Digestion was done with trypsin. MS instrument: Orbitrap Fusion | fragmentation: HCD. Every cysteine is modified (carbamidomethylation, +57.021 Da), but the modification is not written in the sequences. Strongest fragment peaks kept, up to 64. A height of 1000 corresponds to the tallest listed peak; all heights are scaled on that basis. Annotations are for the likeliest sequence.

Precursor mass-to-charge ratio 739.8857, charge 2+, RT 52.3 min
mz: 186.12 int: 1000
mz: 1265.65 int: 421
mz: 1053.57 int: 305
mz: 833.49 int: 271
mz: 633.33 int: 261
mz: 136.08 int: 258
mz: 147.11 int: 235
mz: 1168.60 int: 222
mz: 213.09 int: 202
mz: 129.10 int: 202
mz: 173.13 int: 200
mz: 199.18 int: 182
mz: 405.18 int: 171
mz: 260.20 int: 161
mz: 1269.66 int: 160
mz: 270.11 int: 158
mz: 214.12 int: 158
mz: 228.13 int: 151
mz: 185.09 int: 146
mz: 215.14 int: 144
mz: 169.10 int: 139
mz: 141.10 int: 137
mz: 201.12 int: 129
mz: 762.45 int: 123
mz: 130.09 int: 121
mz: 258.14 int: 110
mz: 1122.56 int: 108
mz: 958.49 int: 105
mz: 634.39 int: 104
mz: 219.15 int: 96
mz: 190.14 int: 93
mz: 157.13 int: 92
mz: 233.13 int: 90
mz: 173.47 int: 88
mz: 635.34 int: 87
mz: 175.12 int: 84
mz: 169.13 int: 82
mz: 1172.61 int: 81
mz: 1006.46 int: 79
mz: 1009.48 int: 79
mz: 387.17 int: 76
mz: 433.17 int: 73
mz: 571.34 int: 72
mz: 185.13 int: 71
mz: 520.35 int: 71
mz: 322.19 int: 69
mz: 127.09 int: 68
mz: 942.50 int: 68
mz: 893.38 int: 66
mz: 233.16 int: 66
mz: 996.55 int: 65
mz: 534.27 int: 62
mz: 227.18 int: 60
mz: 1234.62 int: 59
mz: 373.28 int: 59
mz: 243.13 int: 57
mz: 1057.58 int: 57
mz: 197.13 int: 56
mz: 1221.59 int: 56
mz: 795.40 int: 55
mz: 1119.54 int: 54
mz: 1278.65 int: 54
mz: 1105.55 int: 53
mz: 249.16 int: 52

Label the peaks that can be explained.
y1-18: 129.10
y1-17: 130.09
imm. Y: 136.08
y1: 147.11
int VP-28: 169.13
int PD-28: 185.09
a2: 186.12
int VP: 197.13
int LI-28: 199.18
int PD: 213.09
b2: 214.12
int LI: 227.18
y2: 260.20
int PDG: 270.11
y3: 373.28
int PDGY: 433.17
y4: 520.35
y11^2: 633.33
y5: 634.39
y6: 762.45
y7: 833.49
y8: 996.55
y9: 1053.57
y10: 1168.60
y11: 1265.65

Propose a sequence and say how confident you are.
NVPDGYAQNFLIK, probability 99%